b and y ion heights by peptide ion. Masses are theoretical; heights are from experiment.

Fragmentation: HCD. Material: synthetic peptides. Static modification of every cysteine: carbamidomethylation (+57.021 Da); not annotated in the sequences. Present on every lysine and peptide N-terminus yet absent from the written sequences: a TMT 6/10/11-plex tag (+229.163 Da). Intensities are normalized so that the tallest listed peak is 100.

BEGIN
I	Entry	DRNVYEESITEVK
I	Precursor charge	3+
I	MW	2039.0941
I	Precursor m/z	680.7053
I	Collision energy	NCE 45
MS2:
251.153/19% b2^2
308.174/25% b3^2
345.197/17% b1
357.708/13% b4^2
376.276/100% y1
439.240/11% b5^2
475.344/54% y2
501.298/10% b2
503.761/37% b6^2
568.283/43% b7^2
604.387/29% y3
611.799/32% b8^2
615.341/9% b3
705.434/45% y4
714.410/11% b4
818.518/4% y5
877.473/8% b5
905.551/5% y6
1006.516/12% b6
1135.558/16% b7
1222.590/11% b8
END

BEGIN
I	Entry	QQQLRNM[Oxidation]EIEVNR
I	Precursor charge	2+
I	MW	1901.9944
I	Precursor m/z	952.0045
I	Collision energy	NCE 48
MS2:
175.119/100% y1
289.162/20% y2
358.229/90% b1
388.230/51% y3
486.287/64% b2
499.291/7% b6^2
517.273/10% y4
614.346/97% b3
630.357/23% y5
727.430/42% b4
759.400/12% y6
883.531/15% b5
END

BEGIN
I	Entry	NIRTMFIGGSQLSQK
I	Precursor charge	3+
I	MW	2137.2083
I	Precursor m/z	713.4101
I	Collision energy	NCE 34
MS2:
376.276/94% y1
423.247/5% b5^2
457.297/10% b2
496.781/19% b6^2
504.334/33% y2
553.323/17% b7^2
581.834/13% b8^2
591.366/100% y3
610.345/12% b9^2
653.861/19% b10^2
704.450/43% y4
717.890/91% b11^2
774.432/28% b12^2
817.948/19% b13^2
832.509/10% y5
845.486/10% b5
881.977/9% b14^2
898.009/7% y14^2
919.541/6% y6
976.562/12% y7
992.555/63% b6
1033.584/15% y8
1105.639/6% b7
END